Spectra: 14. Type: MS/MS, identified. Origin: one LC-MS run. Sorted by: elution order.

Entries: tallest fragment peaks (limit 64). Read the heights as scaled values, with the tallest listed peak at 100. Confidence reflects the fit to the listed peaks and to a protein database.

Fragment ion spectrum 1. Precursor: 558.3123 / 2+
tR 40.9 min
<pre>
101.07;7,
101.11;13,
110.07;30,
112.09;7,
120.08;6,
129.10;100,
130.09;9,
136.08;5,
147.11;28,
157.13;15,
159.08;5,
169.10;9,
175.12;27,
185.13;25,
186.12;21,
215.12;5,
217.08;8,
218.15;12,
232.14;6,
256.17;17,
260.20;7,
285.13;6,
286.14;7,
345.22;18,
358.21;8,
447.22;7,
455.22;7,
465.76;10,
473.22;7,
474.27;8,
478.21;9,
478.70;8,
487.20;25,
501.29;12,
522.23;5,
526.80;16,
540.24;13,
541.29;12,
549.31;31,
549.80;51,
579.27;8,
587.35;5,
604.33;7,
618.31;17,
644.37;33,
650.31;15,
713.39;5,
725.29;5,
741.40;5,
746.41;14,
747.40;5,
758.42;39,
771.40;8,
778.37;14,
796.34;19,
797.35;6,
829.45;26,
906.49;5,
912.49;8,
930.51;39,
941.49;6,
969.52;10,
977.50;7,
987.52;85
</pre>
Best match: KGTANGLELGR
Assignment confidence: firm
Precursor error: +0.5 ppm
Intensity explained: 47%
Interpreted peaks: y1 +R (175.12), y2 +G (232.14), y3 +L (345.22), y4 +E (474.27), y5 +L (587.35), y6 +G (644.37), y7 +N (758.42), y8 +A (829.45), y9 +T (930.51), y10 +G (987.52), b2 +KG (186.12), b4 +TA (358.21), b8 (771.40), y2-17 (215.12), y7-17 (741.40), y9-18 (912.49), y10-18 (969.52), b2-17 (169.10), b5-17 (455.22), a1 (101.11), p-18^2 (549.31), p-17^2 (549.80), internal GT (159.08), imm(R-17) (112.09)

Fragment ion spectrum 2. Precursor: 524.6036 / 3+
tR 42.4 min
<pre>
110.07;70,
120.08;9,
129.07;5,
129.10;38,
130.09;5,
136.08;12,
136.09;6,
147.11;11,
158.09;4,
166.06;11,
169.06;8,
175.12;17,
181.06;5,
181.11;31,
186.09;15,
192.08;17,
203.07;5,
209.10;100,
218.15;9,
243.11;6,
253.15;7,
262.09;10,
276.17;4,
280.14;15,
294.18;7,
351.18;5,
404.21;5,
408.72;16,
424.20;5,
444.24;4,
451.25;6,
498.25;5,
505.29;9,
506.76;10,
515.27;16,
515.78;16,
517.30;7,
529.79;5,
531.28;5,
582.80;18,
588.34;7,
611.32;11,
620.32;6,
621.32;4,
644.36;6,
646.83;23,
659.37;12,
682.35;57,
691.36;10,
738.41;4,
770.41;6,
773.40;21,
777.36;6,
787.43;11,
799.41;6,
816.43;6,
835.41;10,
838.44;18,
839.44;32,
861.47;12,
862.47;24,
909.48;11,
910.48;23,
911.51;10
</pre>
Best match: AHAAYLEPVDSSRR
Assignment confidence: firm
Precursor error: +2.4 ppm
Intensity explained: 46%
Interpreted peaks: y1 +R (175.12), y4 +SSR (505.29), y4^2 (253.15), y5 +D (620.32), y7 +PV (816.43), y7^2 (408.72), y9^2 +LE (529.79), y10^2 +Y (611.32), y11^2 +A (646.83), y12^2 +A (682.35), b2 +AH (209.10), b3 +A (280.14), b4 +A (351.18), y1-17 (158.09), y7-17 (799.41), b8-18 (835.41), a2 (181.11), internal DS (203.07), imm(H) (110.07), imm(Y) (136.08)
Likely also present: NM(+15.99)QAALGEAK [z=2] - y1 (147.11), y2 (218.15), b2 (262.09), y4 (404.21), y5 (517.30), y6 (588.34), y7 (659.37), y8 (787.43)

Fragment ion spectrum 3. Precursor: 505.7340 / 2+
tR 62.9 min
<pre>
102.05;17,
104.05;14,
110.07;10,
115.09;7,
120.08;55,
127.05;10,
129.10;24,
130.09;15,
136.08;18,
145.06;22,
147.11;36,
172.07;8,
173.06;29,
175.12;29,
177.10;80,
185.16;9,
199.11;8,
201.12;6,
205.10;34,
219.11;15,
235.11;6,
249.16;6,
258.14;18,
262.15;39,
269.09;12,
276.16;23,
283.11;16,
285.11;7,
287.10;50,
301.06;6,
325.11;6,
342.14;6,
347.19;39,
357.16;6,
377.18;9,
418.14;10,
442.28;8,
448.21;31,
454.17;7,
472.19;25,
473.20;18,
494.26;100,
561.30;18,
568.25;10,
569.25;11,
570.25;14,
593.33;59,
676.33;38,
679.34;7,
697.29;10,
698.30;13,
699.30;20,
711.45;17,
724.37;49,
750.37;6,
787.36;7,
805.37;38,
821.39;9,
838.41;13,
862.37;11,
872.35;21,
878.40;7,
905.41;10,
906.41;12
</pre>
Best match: DGNMVFAEK
Assignment confidence: firm
Precursor error: -0.4 ppm
Intensity explained: 48%
Interpreted peaks: y1 +K (147.11), y2 +E (276.16), y3 +A (347.19), y4 +F (494.26), y5 +V (593.33), y6 +M (724.37), y7 +N (838.41), b2 +DG (173.06), b3 +N (287.10), b4 +M (418.14), y1-18 (129.10), y1-17 (130.09), y2-18 (258.14), y7-17 (821.39), y8-17 (878.40), b3-18 (269.09), a2 (145.06), internal GN (172.07), internal FA (219.11), imm(E) (102.05), imm(M) (104.05), imm(F) (120.08)

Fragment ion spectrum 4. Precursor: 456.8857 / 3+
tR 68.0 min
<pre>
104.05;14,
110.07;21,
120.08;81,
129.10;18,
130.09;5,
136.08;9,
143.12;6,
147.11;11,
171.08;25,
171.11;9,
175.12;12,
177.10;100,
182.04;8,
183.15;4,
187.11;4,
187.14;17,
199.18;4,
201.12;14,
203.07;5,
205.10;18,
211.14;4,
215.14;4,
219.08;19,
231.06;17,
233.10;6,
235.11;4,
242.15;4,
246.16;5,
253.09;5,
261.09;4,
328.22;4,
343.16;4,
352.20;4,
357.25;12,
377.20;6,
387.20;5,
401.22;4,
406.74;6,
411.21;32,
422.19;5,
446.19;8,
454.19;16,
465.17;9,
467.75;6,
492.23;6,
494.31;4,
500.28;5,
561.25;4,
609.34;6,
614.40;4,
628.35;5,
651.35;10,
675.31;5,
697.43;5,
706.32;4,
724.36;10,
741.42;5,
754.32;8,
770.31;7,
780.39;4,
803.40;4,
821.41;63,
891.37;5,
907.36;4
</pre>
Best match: GFDDLPDDHPLK
Assignment confidence: firm
Precursor error: -0.3 ppm
Intensity explained: 58%
Interpreted peaks: y1 +K (147.11), y3 +PL (357.25), y5 +DH (609.34), y6 +D (724.36), y7 +P (821.41), y7^2 (411.21), y8^2 +L (467.75), b2 +GF (205.10), y1-18 (129.10), y1-17 (130.09), y7-18 (803.40), a2 (177.10), internal LP-28 (183.15), internal DD-28 (203.07), internal LP (211.14), internal DD (231.06), internal DH (253.09), internal PDDH (465.17), internal PDDHPL (675.31), imm(H) (110.07), imm(F) (120.08)
Likely also present: DM(+15.99)TIHDFDMAR [z=3] - y1 (175.12), y2 (246.16), y3 (377.20), y4 (492.23), y6 (754.32), y7 (891.37)

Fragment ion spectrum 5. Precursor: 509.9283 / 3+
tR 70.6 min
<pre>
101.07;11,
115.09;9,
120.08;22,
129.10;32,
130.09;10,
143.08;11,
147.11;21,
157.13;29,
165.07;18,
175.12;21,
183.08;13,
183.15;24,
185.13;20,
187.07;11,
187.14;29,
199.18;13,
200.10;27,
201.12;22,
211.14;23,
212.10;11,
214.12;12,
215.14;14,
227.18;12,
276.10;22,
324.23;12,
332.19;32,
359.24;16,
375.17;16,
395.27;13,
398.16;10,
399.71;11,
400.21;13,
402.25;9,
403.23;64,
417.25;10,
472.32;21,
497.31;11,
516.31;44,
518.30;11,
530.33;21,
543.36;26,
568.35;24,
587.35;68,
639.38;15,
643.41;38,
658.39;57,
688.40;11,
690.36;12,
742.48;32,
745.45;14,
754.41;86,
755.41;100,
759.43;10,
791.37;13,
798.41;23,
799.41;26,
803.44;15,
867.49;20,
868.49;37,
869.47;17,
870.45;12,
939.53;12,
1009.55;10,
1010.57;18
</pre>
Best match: AQADPNADTTALLAR
Assignment confidence: good
Precursor error: -3.8 ppm
Intensity explained: 10%
Interpreted peaks: y1 +R (175.12), y3 +LA (359.24), y4 +L (472.32), y5 +A (543.36), y7 +TT (745.45), b2 +AQ (200.10), b2-17 (183.08), imm(Q) (101.07)
Likely also present: M(+15.99)QVILLER [z=2] - b2 (276.10), b3 (375.17), y3 (417.25), y4 (530.33), y5 (643.41), y6 (742.48)

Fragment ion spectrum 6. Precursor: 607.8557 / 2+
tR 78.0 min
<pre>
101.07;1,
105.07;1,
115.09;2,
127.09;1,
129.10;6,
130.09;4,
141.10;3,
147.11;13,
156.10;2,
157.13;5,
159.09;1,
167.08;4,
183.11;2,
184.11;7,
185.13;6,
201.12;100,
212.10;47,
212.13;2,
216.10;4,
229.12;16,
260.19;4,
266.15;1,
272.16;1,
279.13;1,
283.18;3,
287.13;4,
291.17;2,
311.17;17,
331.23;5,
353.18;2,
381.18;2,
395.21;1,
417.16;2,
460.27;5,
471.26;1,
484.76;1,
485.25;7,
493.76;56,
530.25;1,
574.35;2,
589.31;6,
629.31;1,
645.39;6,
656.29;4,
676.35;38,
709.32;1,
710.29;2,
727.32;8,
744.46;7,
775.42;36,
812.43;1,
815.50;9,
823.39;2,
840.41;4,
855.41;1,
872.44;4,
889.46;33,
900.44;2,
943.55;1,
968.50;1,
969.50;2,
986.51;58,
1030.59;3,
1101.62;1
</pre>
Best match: LASQAVAALVGSK
Assignment confidence: good
Precursor error: -5.1 ppm
Intensity explained: 12%
Interpreted peaks: y1 +K (147.11), y3 +GS (291.17), y6 +ALV (574.35), y7 +A (645.39), y8 +V (744.46), y9 +A (815.50), y10 +Q (943.55), y11 +S (1030.59), y12 +A (1101.62), b2 +LA (185.13), b3 +S (272.16), y1-18 (129.10), y1-17 (130.09), a2 (157.13), imm(Q) (101.07)
Likely also present: DIPNVSEEALK [z=2] - b2 (229.12), y2 (260.19), y3 (331.23), y4 (460.27), y5 (589.31), y6 (676.35), y7 (775.42), y8 (889.46), y9 (986.51)

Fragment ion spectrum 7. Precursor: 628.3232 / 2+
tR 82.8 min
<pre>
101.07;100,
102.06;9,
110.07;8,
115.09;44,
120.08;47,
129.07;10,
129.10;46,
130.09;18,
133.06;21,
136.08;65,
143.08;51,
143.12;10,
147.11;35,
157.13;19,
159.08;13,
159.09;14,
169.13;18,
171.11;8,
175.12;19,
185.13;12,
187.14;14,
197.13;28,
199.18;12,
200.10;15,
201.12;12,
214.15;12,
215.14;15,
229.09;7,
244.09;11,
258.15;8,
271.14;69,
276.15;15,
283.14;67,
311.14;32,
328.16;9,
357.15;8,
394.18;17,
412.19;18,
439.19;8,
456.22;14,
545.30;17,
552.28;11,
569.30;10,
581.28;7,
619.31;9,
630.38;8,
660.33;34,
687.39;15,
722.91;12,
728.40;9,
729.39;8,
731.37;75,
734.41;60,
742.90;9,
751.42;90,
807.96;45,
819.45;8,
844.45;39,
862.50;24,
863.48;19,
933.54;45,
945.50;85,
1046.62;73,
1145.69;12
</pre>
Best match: YFTLADEAVAR
Assignment confidence: firm
Precursor error: +5.9 ppm
Intensity explained: 32%
Interpreted peaks: y1 +R (175.12), y5 (545.30), y6 +D (660.33), y7 +A (731.37), y8 +L (844.45), y9 +T (945.50), b2 +YF (311.14), b3 +T (412.19), b3-18 (394.18), a2 (283.14), p-18^2 (619.31), imm(E) (102.06), imm(F) (120.08), imm(Y) (136.08)
Likely also present: AAQLGANNVLAKPFTIEK [z=3] - b2 (143.08), y1 (147.11), b3 (271.14), y2 (276.15), y6 (734.41), y7 (862.50), y8 (933.54), y9 (1046.62), y10 (1145.69)

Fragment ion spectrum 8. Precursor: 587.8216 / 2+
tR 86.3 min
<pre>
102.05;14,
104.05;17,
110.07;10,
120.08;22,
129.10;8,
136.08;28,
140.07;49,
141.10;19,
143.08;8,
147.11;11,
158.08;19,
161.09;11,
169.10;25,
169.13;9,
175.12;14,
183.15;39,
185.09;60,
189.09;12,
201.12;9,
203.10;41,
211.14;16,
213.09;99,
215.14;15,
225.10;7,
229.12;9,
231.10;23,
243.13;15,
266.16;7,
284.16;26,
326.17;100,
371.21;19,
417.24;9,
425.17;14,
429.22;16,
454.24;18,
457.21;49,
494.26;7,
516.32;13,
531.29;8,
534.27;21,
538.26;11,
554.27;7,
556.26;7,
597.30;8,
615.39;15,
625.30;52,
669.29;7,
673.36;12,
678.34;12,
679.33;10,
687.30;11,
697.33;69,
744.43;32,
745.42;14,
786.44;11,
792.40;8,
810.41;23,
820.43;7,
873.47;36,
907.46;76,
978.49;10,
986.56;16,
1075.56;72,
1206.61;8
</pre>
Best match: STLEEVVELR
Assignment confidence: good
Precursor error: +3.9 ppm
Intensity explained: 14%
Interpreted peaks: y1 +R (175.12), y3 +EL (417.24), y4 +V (516.32), y5 +V (615.39), y6 +E (744.43), y7 +E (873.47), y8 +L (986.56), b2 +ST (189.09), b3-18 (284.16), a2 (161.09), imm(E) (102.05)
Likely also present: ETPDLMPAPIYYSHK [z=3] - y1 (147.11), b2 (231.10), y3 (371.21), y4 (534.27), b6 (687.30), y5 (697.33), y7 (907.46), y9 (1075.56), y10 (1206.61)

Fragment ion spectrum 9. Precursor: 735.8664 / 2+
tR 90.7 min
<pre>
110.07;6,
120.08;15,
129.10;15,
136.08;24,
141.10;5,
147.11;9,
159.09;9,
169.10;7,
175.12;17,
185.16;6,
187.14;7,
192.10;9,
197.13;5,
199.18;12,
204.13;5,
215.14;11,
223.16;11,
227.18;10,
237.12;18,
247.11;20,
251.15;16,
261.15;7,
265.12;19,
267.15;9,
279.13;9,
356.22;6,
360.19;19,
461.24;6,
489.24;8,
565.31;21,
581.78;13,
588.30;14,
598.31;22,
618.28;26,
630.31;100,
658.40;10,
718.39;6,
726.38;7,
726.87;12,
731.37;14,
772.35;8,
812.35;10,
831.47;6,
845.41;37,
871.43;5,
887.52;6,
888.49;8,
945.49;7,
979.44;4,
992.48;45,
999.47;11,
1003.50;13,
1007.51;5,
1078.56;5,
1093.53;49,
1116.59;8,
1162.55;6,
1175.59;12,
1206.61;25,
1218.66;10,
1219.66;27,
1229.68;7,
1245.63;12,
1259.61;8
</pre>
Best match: YTLTFNIEEGQR
Assignment confidence: firm
Precursor error: +2.2 ppm
Intensity explained: 36%
Interpreted peaks: y1 +R (175.12), y4 +EGQ (489.24), y5 +E (618.28), y6 +I (731.37), y7 +N (845.41), y8 +F (992.48), y9 +T (1093.53), y10 +L (1206.61), b2 +YT (265.12), b2-18 (247.11), b4-18 (461.24), a2 (237.12), imm(F) (120.08), imm(Y) (136.08)

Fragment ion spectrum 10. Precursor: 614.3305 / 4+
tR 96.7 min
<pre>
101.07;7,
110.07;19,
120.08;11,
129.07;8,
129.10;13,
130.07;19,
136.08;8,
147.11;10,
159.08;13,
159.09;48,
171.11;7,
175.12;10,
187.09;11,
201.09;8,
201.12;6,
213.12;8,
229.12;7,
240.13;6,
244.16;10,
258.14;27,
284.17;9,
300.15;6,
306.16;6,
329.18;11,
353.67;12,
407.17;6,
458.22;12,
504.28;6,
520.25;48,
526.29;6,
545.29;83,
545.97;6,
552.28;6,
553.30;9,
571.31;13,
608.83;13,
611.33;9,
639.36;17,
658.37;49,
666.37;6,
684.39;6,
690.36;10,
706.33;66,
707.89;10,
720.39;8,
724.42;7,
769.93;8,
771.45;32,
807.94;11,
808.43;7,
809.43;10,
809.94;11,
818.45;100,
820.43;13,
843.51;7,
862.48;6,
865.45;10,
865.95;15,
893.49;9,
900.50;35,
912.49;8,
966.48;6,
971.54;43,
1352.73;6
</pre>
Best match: HGPDIWLPVGRPEYLIQQAHK
Assignment confidence: firm
Precursor error: -1.6 ppm
Intensity explained: 40%
Interpreted peaks: y1 +K (147.11), y2 +H (284.17), y5 +QQA (611.33), y6 +I (724.42), y12^2 (720.39), y13^2 +V (769.93), y14^2 +P (818.45), y14^3 (545.97), b4 (407.17), b5 +I (520.25), b6 +W (706.33), b6^2 (353.67), b15^2 (865.95), y1-18 (129.10), y14-17^2 (809.94), imm(Q) (101.07), imm(H) (110.07), imm(Y) (136.08), imm(W) (159.09)

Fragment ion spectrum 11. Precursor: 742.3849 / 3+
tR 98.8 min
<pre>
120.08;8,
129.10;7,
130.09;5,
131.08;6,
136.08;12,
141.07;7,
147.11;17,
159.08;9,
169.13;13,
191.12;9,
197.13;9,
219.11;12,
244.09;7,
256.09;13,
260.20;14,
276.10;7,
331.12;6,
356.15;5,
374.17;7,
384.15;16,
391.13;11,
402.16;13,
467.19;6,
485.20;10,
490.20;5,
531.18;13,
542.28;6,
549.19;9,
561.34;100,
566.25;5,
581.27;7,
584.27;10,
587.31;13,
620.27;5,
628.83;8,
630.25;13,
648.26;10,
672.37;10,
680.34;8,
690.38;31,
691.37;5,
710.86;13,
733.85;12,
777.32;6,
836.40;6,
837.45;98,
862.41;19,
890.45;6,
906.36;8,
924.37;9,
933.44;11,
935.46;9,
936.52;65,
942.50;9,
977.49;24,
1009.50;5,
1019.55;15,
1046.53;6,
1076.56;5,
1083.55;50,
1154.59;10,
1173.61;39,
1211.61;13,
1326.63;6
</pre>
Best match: AFYGAAVSSVVPVSSNATAEAVK
Assignment confidence: good
Precursor error: -2.1 ppm
Intensity explained: 20%
Interpreted peaks: y1 +K (147.11), y9 (890.45), y10 +S (977.49), y11 +V (1076.56), y12 +P (1173.61), y12^2 (587.31), b2 +AF (219.11), b6 (581.27), b7 +V (680.34), y1-18 (129.10), y1-17 (130.09), b9-18 (836.40), b10-18 (935.46), a2 (191.12), imm(F) (120.08), imm(Y) (136.08)
Likely also present: GTDGAM(+15.99)VFEPGFLK [z=2] - b2 (159.08), y2 (260.20), b4 (331.12), b5 (402.16), b6 (549.19), y5 (561.34), b7 (648.26), y6 (690.38), y7 (837.45), b9 (924.37), y8 (936.52), y9 (1083.55), y10 (1154.59), y11 (1211.61)

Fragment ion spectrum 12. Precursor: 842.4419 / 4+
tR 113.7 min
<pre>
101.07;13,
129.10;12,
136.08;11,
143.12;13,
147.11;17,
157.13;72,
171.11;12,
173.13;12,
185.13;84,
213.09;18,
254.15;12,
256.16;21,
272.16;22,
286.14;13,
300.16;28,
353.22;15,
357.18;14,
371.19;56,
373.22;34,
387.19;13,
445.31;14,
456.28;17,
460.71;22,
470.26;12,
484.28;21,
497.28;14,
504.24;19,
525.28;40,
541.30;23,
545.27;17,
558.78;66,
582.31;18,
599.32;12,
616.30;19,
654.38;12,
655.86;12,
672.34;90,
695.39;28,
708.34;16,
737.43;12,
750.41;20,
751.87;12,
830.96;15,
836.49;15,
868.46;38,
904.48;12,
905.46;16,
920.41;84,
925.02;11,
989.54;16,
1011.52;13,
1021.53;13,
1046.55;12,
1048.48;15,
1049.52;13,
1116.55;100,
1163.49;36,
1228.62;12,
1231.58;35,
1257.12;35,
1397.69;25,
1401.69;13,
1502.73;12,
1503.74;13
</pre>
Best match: ALADLGLTVGPSDDGKGLAITGIDPDSDAADKGIK
Assignment confidence: good
Precursor error: +5.4 ppm
Intensity explained: 55%
Interpreted peaks: y1 +K (147.11), y4 +KGI (445.31), y9 (904.48), y11 +PD (1116.55), y11^2 (558.78), y12 +D (1231.58), y12^2 (616.30), y14 +GI (1401.69), y15 +T (1502.73), y15^2 (751.87), y21^2 (1021.53), y25^2 (1228.62), y26^2 +G (1257.12), b2 +AL (185.13), b3 +A (256.16), b4 +D (371.19), b5 +L (484.28), b6 +G (541.30), b7 +L (654.38), y1-18 (129.10), y5-17^2 (272.16), b8-18 (737.43), b9-18 (836.49), a2 (157.13), a5 (456.28), internal LG-28 (143.12), internal LG (171.11), internal DP (213.09), internal VGP (254.15), internal DLG (286.14), internal LAD (300.16), internal ADLG (357.18), internal TGID (387.19), y15 isotope (1503.74)

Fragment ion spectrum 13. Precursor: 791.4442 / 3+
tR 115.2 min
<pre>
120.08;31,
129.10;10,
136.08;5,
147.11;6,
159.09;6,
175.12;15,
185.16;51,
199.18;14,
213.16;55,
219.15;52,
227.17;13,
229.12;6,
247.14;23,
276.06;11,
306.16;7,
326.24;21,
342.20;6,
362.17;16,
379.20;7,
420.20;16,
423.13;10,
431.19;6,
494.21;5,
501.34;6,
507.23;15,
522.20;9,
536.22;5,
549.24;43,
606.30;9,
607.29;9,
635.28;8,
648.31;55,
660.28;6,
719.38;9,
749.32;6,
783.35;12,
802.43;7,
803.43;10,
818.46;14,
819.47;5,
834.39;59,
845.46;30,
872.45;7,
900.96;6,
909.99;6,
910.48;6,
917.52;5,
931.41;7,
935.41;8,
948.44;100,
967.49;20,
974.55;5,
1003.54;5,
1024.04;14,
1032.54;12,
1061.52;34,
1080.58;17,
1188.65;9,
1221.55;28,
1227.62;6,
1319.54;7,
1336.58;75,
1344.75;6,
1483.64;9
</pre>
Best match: VILLDEPFTGVDVKTEDQIIK
Assignment confidence: good
Precursor error: +9.3 ppm
Intensity explained: 27%
Interpreted peaks: y1 +K (147.11), y4 +QII (501.34), y8 (974.55), y10 +DV (1188.65), y12 +GV (1344.75), y15^2 +PFT (845.46), y16^2 +E (909.99), y17^2 +D (967.49), y18^2 +L (1024.04), y19^2 +L (1080.58), b2 +VI (213.16), b3 +L (326.24), y1-18 (129.10), y16-18^2 (900.96), a2 (185.16), internal LLD (342.20), imm(F) (120.08)
Likely also present: VFDC(+57.02)LNWVENMR [z=2] - y1 (175.12), b2 (247.14), y2 (306.16), b3 (362.17), y3 (420.20), y4 (549.24), b5 (635.28), y5 (648.31), y6 (834.39), b7 (935.41), y7 (948.44), y8 (1061.52), y9 (1221.55), y10 (1336.58)

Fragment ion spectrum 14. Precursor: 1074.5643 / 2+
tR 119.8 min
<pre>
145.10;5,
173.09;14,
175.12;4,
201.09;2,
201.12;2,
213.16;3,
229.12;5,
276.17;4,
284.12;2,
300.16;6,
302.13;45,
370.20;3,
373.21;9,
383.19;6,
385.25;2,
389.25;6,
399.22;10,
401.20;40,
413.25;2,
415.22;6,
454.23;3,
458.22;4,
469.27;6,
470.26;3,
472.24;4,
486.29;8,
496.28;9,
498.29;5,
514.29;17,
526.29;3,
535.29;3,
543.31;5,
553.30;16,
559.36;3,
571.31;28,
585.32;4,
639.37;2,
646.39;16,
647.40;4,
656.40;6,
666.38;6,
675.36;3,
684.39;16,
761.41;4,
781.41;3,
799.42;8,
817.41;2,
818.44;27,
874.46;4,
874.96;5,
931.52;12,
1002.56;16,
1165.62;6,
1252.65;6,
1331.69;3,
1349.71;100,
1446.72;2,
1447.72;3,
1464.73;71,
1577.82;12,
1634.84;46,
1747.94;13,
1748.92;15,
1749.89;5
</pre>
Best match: TAEVLGIDPSYAIGDSGILTR
Assignment confidence: firm
Precursor error: +1.4 ppm
Intensity explained: 88%
Species: Rhizobium leguminosarum
Interpreted peaks: y1 +R (175.12), y2 +T (276.17), y3 +L (389.25), y5 +GI (559.36), y6 +S (646.39), y7 +D (761.41), y8 +G (818.44), y9 +I (931.52), y10 +A (1002.56), y11 +Y (1165.62), y12 +S (1252.65), y13 +P (1349.71), y13^2 (675.36), y14 +D (1464.73), y15 +I (1577.82), y16 +G (1634.84), y17^2 +L (874.46), b2 +TA (173.09), b3 +E (302.13), b4 +V (401.20), b5 +L (514.29), b6 +G (571.31), b7 +I (684.39), b8 +D (799.42), y13-18 (1331.69), y14-18 (1446.72), y14-17 (1447.72), b3-18 (284.12), b4-18 (383.19), b5-18 (496.28), b6-18 (553.30), b7-18 (666.38), b8-18 (781.41), a2 (145.10), a4 (373.21), a5 (486.29), a6 (543.31), a7 (656.40), internal AE (201.09), internal EV-28 (201.12), internal VL (213.16), internal EV (229.12), internal AEV (300.16), internal GILT (385.25), internal EVLG (399.22), y17^2 isotope (874.96)

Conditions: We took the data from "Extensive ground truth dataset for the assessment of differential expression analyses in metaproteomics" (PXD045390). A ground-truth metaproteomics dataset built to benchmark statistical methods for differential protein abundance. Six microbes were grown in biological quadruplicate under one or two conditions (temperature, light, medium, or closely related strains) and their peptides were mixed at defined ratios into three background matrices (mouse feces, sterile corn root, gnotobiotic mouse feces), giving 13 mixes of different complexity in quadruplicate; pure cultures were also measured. Proteins were proteolysed with trypsin. Spectra from Orbitrap Exploris 480, fragmentation method HCD.